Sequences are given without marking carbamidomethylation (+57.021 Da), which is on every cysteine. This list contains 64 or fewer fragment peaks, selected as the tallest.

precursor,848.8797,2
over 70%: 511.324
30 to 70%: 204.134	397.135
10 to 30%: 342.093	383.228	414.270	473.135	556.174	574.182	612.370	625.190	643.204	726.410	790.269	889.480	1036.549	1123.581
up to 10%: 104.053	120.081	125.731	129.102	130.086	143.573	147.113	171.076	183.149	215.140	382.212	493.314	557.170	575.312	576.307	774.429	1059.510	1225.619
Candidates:
1) (-17.03)-QDDMTSFYNTPPLGK	0.99
Modified residues: cyclisation to pyroglutamate on the N-terminus; Calculated monoisotopic mass: 1695.7450 Da; Intensity explained: 76%; Bond coverage: 11 of 14; Protein: Phosphorylase b kinase regulatory subunit beta (PHKB, Q93100); Organism: Homo sapiens; Order taken from the database: Q1-D3, P12-L13
Annotation:
y5 511.324
y2 204.134
y8 889.480
b5 574.182
b5-H2O 556.174
y10 1123.581
b3 342.093
y9 1036.549
y4 414.270
b4 473.135
y7 726.410
y6 612.370
b6-H2O 643.204
b7-H2O 790.269
y1-H2O 129.102
imm. F 120.081
imm. M 104.053
y1 147.113
y1-NH3 130.086

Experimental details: Derived from Homo sapiens. Cleavage enzyme: trypsin. Fragmentation technique: HCD.